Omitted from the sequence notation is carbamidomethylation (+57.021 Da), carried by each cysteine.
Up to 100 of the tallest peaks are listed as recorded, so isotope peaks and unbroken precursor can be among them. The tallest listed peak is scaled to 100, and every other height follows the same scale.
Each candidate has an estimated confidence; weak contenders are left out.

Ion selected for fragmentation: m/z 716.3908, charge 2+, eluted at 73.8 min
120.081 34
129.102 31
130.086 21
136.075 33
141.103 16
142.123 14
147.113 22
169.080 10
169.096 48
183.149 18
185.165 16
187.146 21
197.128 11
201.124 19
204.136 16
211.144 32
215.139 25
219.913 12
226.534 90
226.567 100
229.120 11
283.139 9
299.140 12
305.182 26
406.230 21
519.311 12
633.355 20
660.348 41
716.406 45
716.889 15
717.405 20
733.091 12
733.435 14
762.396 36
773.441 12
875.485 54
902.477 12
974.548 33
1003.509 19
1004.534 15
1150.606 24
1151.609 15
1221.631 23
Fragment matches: 147.113 y1; 773.441 y7; 902.477 y8; 1150.606 y10; 1221.631 y11; 211.144 b2; 129.102 y1-H2O; 130.086 y1-NH3; 183.149 a2; 120.081 imm. F; 1151.609 y10 13C
Interpretation: LPAFTEDELAVVK
Estimated probability: 90%
PTMs: none
Calculated mass: 1430.7657 Da
Intensity explained: 22%
Bond coverage: 5 of 12
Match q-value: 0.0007
Protein match: beta-glucosidase (FOMPIDRAFT_48442, S8E1Z4)
Residues: 278-290

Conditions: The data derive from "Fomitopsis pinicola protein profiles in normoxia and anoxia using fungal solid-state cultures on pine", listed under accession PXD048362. The sample is from Fomitopsis pinicola. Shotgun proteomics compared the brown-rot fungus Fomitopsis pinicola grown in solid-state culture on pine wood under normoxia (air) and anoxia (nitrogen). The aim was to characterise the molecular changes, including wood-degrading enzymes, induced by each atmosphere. Proteins were subjected to digestion with trypsin. The data come from Orbitrap Exploris 480.